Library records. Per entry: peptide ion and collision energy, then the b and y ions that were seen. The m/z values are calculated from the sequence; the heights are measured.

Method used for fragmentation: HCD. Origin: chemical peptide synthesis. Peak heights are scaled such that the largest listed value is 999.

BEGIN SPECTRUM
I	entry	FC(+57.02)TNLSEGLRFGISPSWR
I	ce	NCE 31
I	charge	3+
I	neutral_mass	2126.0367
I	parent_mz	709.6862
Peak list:
175.119 ... 120 (y1)
308.106 ... 200 (b2)
361.198 ... 20 (y2)
409.154 ... 20 (b3)
523.197 ... 20 (b4)
553.299 ... 20 (y9++)
609.841 ... 20 (y10++)
632.315 ... 70 (y5)
636.281 ... 10 (b5)
638.352 ... 200 (y11++)
691.830 ... 10 (b12++)
702.873 ... 130 (y12++)
745.399 ... 20 (y6)
746.389 ... 490 (y13++)
802.421 ... 40 (y7)
802.931 ... 210 (y14++)
859.952 ... 330 (y15++)
910.476 ... 999 (y16++)
949.489 ... 50 (y8)
990.491 ... 170 (y17++)
END SPECTRUM

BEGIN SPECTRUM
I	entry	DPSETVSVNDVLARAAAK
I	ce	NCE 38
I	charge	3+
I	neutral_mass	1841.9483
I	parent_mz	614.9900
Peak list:
147.113 ... 297 (y1)
213.087 ... 654 (b2)
218.150 ... 226 (y2)
289.187 ... 83 (y3)
300.119 ... 761 (b3)
350.727 ... 36 (y7++)
360.224 ... 95 (y4)
400.261 ... 107 (y8++)
429.162 ... 119 (b4)
457.775 ... 36 (y9++)
514.796 ... 274 (y10++)
516.325 ... 178 (y5)
530.209 ... 107 (b5)
564.330 ... 143 (y11++)
587.362 ... 583 (y6)
607.846 ... 404 (y12++)
629.278 ... 48 (b6)
657.380 ... 143 (y13++)
700.446 ... 999 (y7)
707.904 ... 107 (y14++)
716.310 ... 48 (b7)
772.426 ... 24 (y15++)
799.515 ... 571 (y8)
815.942 ... 48 (y16++)
914.542 ... 428 (y9)
1028.585 ... 868 (y10)
1127.653 ... 238 (y11)
1214.685 ... 559 (y12)
1313.754 ... 71 (y13)
1414.801 ... 24 (y14)
END SPECTRUM

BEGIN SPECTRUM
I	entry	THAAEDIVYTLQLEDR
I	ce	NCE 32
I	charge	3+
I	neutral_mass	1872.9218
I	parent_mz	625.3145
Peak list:
175.119 ... 190 (y1)
239.114 ... 220 (b2)
290.146 ... 190 (y2)
310.151 ... 130 (b3)
369.674 ... 20 (b7++)
381.188 ... 60 (b4)
387.211 ... 30 (y6++)
419.188 ... 200 (y3)
437.735 ... 10 (y7++)
500.740 ... 20 (b9++)
510.231 ... 80 (b5)
519.267 ... 20 (y8++)
532.273 ... 370 (y4)
551.264 ... 40 (b10++)
625.258 ... 999 (b6)
660.331 ... 529 (y5)
738.342 ... 829 (b7)
773.415 ... 390 (y6)
837.410 ... 609 (b8)
874.463 ... 509 (y7)
1000.473 ... 100 (b9)
1037.526 ... 500 (y8)
1101.521 ... 50 (b10)
1136.595 ... 40 (y9)
END SPECTRUM

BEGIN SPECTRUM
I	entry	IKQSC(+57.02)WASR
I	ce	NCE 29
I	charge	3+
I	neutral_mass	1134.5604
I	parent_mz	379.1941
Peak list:
175.119 ... 410 (y1)
242.186 ... 70 (b2)
262.151 ... 450 (y2)
333.188 ... 999 (y3)
340.153 ... 30 (y5++)
370.245 ... 50 (b3)
511.745 ... 350 (y8++)
519.267 ... 649 (y4)
617.308 ... 50 (b5)
679.298 ... 110 (y5)
766.330 ... 380 (y6)
894.389 ... 310 (y7)
END SPECTRUM

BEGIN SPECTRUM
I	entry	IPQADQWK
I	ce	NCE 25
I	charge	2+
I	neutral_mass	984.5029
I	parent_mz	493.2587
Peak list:
147.113 ... 10 (y1)
211.144 ... 30 (b2)
388.190 ... 20 (y6++)
436.717 ... 999 (y7++)
461.251 ... 10 (y3)
647.315 ... 60 (y5)
775.373 ... 90 (y6)
872.426 ... 100 (y7)
END SPECTRUM

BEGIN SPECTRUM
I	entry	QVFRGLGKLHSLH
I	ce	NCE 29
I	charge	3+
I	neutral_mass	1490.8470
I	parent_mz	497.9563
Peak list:
156.077 ... 999 (y1)
228.134 ... 60 (b2)
247.130 ... 110 (y4++)
269.161 ... 80 (y2)
303.672 ... 100 (y5++)
351.208 ... 20 (b6++)
356.193 ... 110 (y3)
367.719 ... 20 (y6++)
396.230 ... 30 (y7++)
481.283 ... 20 (y9++)
493.252 ... 160 (y4)
500.309 ... 60 (b9++)
531.304 ... 20 (b4)
568.838 ... 40 (b10++)
588.325 ... 20 (b5)
606.336 ... 90 (y5)
612.354 ... 50 (b11++)
632.867 ... 230 (y11++)
668.896 ... 210 (b12++)
682.401 ... 90 (y12++)
701.409 ... 20 (b6)
758.431 ... 30 (b7)
791.452 ... 30 (y7)
886.526 ... 40 (b8)
END SPECTRUM

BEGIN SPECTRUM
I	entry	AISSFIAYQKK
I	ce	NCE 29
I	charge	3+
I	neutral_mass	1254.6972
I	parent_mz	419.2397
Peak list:
147.113 ... 90 (y1)
185.128 ... 260 (b2)
272.160 ... 20 (b3)
275.208 ... 190 (y2)
283.668 ... 10 (y4++)
319.187 ... 30 (y5++)
375.729 ... 100 (y6++)
403.266 ... 100 (y3)
449.263 ... 330 (y7++)
492.779 ... 190 (y8++)
506.261 ... 50 (b5)
536.295 ... 669 (y9++)
566.330 ... 340 (y4)
592.837 ... 50 (y10++)
619.345 ... 30 (b6)
637.367 ... 999 (y5)
750.451 ... 490 (y6)
897.519 ... 190 (y7)
984.551 ... 40 (y8)
1071.583 ... 30 (y9)
END SPECTRUM

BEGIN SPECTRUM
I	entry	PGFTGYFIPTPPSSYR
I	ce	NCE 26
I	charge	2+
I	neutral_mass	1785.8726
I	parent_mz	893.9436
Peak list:
155.081 ... 30 (b2)
302.150 ... 50 (b3)
403.198 ... 50 (b4)
460.219 ... 30 (b5)
609.299 ... 20 (y5)
623.282 ... 120 (b6)
706.352 ... 170 (y6)
743.372 ... 10 (y13++)
770.351 ... 190 (b7)
807.400 ... 20 (y7)
883.435 ... 310 (b8)
904.452 ... 999 (y8)
1017.536 ... 170 (y9)
1081.535 ... 40 (b10)
1164.605 ... 150 (y10)
1327.668 ... 30 (y11)
1384.690 ... 40 (y12)
1485.737 ... 20 (y13)
END SPECTRUM

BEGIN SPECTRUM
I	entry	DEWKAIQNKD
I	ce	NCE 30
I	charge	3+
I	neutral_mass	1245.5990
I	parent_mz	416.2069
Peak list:
134.045 ... 999 (y1)
245.077 ... 548 (b2)
262.140 ... 333 (y2)
376.183 ... 634 (y3)
408.732 ... 644 (y7++)
501.772 ... 526 (y8++)
504.241 ... 537 (y4)
630.288 ... 204 (b5)
688.362 ... 817 (y6)
816.457 ... 440 (y7)
END SPECTRUM

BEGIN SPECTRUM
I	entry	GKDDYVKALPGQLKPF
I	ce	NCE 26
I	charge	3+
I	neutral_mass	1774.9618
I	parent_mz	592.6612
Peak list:
166.086 ... 10 (y1)
186.124 ... 280 (b2)
263.139 ... 729 (y2)
301.151 ... 80 (b3)
391.234 ... 70 (y3)
393.729 ... 999 (y7++)
403.706 ... 20 (b7++)
416.178 ... 80 (b4)
439.224 ... 170 (b8++)
450.271 ... 80 (y8++)
495.766 ... 579 (b9++)
504.318 ... 30 (y4)
544.293 ... 60 (b10++)
549.837 ... 60 (y10++)
572.803 ... 20 (b11++)
579.241 ... 70 (b5)
599.371 ... 60 (y11++)
632.377 ... 20 (y5)
636.833 ... 100 (b12++)
678.309 ... 190 (b6)
680.903 ... 70 (y12++)
689.398 ... 90 (y6)
693.375 ... 130 (b13++)
738.417 ... 100 (y13++)
757.422 ... 170 (b14++)
786.451 ... 729 (y7)
795.930 ... 450 (y14++)
805.949 ... 10 (b15++)
806.404 ... 100 (b7)
877.441 ... 90 (b8)
899.535 ... 50 (y8)
970.572 ... 50 (y9)
990.525 ... 280 (b9)
1098.667 ... 20 (y10)
1272.658 ... 20 (b12)
1385.742 ... 20 (b13)
END SPECTRUM